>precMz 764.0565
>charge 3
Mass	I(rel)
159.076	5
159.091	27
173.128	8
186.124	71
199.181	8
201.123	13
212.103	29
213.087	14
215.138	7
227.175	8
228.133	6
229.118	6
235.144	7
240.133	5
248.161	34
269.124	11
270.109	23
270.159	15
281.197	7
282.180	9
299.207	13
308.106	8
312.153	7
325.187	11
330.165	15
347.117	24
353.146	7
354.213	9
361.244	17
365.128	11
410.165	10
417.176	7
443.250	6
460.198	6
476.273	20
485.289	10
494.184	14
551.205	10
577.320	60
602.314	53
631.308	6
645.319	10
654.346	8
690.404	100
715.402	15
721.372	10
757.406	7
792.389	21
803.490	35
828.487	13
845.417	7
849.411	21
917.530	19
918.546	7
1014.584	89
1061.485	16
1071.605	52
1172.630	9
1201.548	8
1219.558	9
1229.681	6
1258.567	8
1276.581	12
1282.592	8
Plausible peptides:
1. [Carbamidomethyl]-KIWC[Carbamidomethyl]FGPDGTGPNILTDITK [possible, 50%]
2. K[Carbamidomethyl]IWC[Carbamidomethyl]FGPDGTGPNILTDITK [possible, 40%]
Protein: Elongation factor 2 (Eef2, P58252)
Taxon: Mus musculus
Neutral mass: 2289.148 Da
Peaks accounted for (first sequence): 690.404 = y6, 1014.584 = y9, 186.124 = b1, 577.320 = y5, 1071.605 = y10, 803.490 = y7, 248.161 = y2, 212.103 = int. PN, 159.091 = Imm-W, 347.117 = int. WC[Carbamidomethyl], 270.109 = int. GPD, 792.389 = b5, 849.411 = b6, 476.273 = y4, 917.530 = y8, 361.244 = y3, 1061.485 = b8, 330.165 = int. LTD, 494.184 = int. WC[Carbamidomethyl]F, 213.087 = int. PD, 201.123 = int. DI-CO, 299.207 = b2, 1276.581 = b11, 325.187 = int. PNI, 269.124 = int. GPN, 365.128 = int. C[Carbamidomethyl]FG, 645.319 = b4, 721.372 = y14++, 485.289 = b3, 551.205 = int. WC[Carbamidomethyl]FG, 1219.558 = b10, 282.180 = b2-NH3, 1258.567 = b11-H2O, 199.181 = int. IL-CO, 654.346 = int. PNILTD, 308.106 = int. C[Carbamidomethyl]F, 227.175 = int. IL, 1201.548 = b10-H2O, 312.153 = int. LTD-H2O, 215.138 = int. LT, 281.197 = b2-H2O, 417.176 = int. FGPD, 229.118 = int. DI, 1229.681 = y12, 460.198 = int. IWC[Carbamidomethyl], 228.133 = int. NI, 443.250 = int. ILTD, 159.076 = int. GT

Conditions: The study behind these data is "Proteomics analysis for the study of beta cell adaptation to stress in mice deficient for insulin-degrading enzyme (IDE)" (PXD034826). Sample origin: Mus musculus. Experimental condition: strain: NOD; material: pancreatic islets. The proteins had been digested by trypsin. Spectrometer: timsTOF. Fragment peaks have been charge-reduced to 1+ wherever their charge could be determined.